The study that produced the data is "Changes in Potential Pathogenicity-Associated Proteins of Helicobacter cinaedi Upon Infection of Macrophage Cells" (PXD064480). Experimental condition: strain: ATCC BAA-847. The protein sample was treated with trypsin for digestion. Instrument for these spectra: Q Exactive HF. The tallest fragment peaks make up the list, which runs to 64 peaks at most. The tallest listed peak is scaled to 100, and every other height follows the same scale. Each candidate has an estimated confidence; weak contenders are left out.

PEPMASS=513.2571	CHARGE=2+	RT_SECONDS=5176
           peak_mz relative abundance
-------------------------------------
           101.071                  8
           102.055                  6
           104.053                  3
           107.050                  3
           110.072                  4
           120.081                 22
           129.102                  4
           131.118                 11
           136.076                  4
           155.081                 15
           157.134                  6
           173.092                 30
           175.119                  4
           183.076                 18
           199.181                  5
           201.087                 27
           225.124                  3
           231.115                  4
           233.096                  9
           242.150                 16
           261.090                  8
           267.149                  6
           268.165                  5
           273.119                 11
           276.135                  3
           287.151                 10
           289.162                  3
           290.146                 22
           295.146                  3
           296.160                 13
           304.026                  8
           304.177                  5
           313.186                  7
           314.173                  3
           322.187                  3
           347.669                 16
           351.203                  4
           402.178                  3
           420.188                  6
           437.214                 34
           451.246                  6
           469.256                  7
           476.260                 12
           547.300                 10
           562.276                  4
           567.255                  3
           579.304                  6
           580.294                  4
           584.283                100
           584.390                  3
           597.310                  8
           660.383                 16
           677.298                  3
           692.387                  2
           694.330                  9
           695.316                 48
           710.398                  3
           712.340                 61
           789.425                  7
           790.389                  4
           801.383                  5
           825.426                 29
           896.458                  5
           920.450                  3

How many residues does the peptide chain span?
The peptide has 8 residues.

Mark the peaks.
101.071 is Q immonium, 102.055 is a1, 120.081 is F immonium, 173.092 is a2, 183.076 is b2-H2O, 201.087 is b2, 242.150 is int. LQ, 267.149 is int. FF-CO, 273.119 is y2-NH3, 276.135 is int. QF, 290.146 is y2, 295.146 is int. FF, 296.160 is b3-H2O, 304.177 is int. FR, 313.186 is int. ALQ, 314.173 is b3, 347.669 is y5-H2O 2+, 420.188 is y3-NH3, 437.214 is y3, 451.246 is int. FFR, 567.255 is y4-NH3, 579.304 is int. QFFR, 584.283 is y4, 694.330 is y5-H2O, 695.316 is y5-NH3, 712.340 is y5, 825.426 is y6, 896.458 is y7

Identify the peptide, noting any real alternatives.
EALQFFRD (firm, 99%)